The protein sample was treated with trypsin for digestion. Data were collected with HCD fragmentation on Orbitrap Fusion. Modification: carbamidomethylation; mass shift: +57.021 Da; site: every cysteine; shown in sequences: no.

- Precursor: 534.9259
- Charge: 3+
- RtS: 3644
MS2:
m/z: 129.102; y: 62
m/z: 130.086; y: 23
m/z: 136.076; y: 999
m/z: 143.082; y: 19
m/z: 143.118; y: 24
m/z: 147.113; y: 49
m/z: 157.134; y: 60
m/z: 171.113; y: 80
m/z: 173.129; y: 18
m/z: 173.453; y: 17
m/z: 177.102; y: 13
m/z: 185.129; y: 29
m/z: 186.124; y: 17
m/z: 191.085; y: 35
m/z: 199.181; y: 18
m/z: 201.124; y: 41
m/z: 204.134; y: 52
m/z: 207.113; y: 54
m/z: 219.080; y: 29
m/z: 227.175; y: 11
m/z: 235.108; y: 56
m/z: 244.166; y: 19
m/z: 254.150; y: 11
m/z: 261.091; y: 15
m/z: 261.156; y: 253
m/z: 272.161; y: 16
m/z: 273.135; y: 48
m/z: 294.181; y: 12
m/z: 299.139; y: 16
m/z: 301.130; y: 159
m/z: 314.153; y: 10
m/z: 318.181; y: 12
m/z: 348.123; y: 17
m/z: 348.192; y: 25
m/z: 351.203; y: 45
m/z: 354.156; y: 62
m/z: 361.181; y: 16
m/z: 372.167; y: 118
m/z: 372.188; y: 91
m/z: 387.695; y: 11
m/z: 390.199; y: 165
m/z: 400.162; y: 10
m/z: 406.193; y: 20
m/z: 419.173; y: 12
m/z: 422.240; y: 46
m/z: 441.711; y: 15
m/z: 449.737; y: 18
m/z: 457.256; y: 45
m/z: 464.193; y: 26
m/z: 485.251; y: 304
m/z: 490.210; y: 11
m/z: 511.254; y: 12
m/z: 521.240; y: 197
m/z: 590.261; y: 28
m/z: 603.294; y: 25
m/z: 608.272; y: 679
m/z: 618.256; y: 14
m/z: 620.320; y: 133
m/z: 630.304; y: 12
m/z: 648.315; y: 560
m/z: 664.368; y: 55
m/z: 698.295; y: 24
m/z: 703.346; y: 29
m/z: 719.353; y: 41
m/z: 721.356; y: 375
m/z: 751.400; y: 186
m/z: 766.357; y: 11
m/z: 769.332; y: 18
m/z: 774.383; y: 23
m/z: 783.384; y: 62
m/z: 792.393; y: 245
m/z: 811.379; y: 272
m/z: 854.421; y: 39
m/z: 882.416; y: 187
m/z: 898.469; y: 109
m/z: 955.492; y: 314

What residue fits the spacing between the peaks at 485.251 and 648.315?
A residue mass of 163.063, that of tyrosine (Y), matches the observed gap of 163.064.

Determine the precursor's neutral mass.
With 1.00728 as the proton mass, (m/z − 1.00728) × 3 = 1601.756 Da.

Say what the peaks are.
147.113 = y1 +K | 204.134 = y2 +G | 261.156 = y3 +G | 390.199 = y4 +E | 521.240 = y5 +M | 608.272 = y6 +S | 721.356 = y7 +L | 361.181 = y7(2+) | 792.393 = y8 +A | 301.130 = b2 +HY | 372.167 = b3 +A | 485.251 = b4 +L | 648.315 = b5 +Y | 811.379 = b6 +Y | 406.193 = b6(2+) | 882.416 = b7 +A | 441.711 = b7(2+) | 129.102 = y1-18 | 130.086 = y1-17 | 186.124 = y2-18 | 372.188 = y4-18 | 590.261 = y6-18 | 703.346 = y7-18 | 774.383 = y8-18 | 387.695 = y8-18(2+) | 354.156 = b3-18 | 630.304 = b5-18 | 273.135 = a2 | 457.256 = a4 | 620.320 = a5 | 783.384 = a6 | 854.421 = a7 | 157.134 = int(AL-28) | 173.129 = int(LS-28) | 185.129 = int(AL) | 191.085 = int(SM-28) | 201.124 = int(LS) | 207.113 = int(YA-28) | 219.080 = int(SM) | 235.108 = int(YA) | 254.150 = int(ALS-18) | 261.091 = int(ME) | 272.161 = int(ALS) | 348.123 = int(SME) | 348.192 = int(YAL) | 511.254 = int(YALY) | 136.076 = Y immonium

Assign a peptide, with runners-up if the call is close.
HYALYYALSMEGGK (very high)

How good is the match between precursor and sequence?
m/z calculated: 534.9255. Resulting error: +0.7 ppm.

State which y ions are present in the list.
y1, y2, y3, y4, y5, y6, y7 and y8.